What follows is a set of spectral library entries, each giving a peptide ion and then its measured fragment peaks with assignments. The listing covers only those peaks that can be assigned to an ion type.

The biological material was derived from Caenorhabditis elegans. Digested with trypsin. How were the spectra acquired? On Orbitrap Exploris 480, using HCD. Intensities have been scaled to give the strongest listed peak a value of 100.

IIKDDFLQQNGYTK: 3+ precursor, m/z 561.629
120.080 65 imm(F)
129.102 83 y1-H2O
130.086 16 y1-NH3
136.075 32 imm(Y)
147.112 39 y1
199.179 64 a2
227.174 22 b2
244.129 15 KD internal
248.158 43 y2
346.670 14 y6-H2O(2+)
378.127 15 DDF internal
410.701 16 y7-H2O(2+)
468.242 26 y4
506.222 50 KDDF internal
582.284 60 y5
585.318 21 b5
692.329 23 y6-H2O
693.316 50 y6-NH3
710.346 73 y6
720.339 16 y12-NH3(2+)
720.842 17 y12-NH3(2+) 13C
728.851 16 y12(2+)
729.357 26 y12(2+) 13C
732.390 100 b6
820.395 19 y7-H2O
821.375 82 y7-NH3
838.403 55 y7
845.471 31 b7
Match confidence: almost certain, 99%

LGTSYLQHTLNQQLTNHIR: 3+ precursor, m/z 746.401
136.075 46 imm(Y)
171.112 46 b2
175.118 65 y1
288.202 39 y2
522.264 19 b5
539.297 27 y4
640.348 94 y5
669.360 29 y11(2+)
729.396 23 y12-NH3(2+)
737.886 71 y12(2+)
753.434 100 y6
792.926 23 y13-H2O(2+)
793.413 60 y13-NH3(2+)
849.948 23 b15(2+)
858.459 26 y14(2+)
881.489 66 y7
931.477 25 y15-NH3(2+)
940.012 32 y15(2+)
975.491 36 b17(2+)
983.507 53 y16(2+)
1009.539 25 y8
1034.039 34 y17(2+)
1054.040 23 y18-NH3(2+)
1054.542 33 y18-NH3(2+) 13C
1062.545 78 y18(2+)
1123.591 39 y9
1236.679 25 y10
Match confidence: almost certain, 99%

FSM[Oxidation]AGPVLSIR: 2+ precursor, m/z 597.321
120.080 42 imm(F)
175.118 14 y1
191.084 9 M[Oxidation]A-CO internal
207.112 14 a2
219.078 16 M[Oxidation]A internal
235.074 14 SM[Oxidation] internal
235.107 9 b2
306.110 7 SM[Oxidation]A internal
342.720 4 y6(2+)
363.131 4 SM[Oxidation]AG internal
364.130 14 b3-H2O
375.233 19 y3
382.141 18 b3
446.200 4 b5-CH4SO
448.270 12 y9-CH4SO(2+)
480.270 11 y9(2+)
488.317 18 y4
491.787 6 y10-CH4SO(2+)
510.199 4 b5
523.787 5 y10(2+)
565.320 14 precursor-CH4SO(2+)
588.316 5 precursor-H2O(2+)
684.437 68 y6
741.458 100 y7
812.495 88 y8
959.536 12 y9
982.558 4 y10-CH4SO
1046.564 5 y10
Match confidence: almost certain, 99%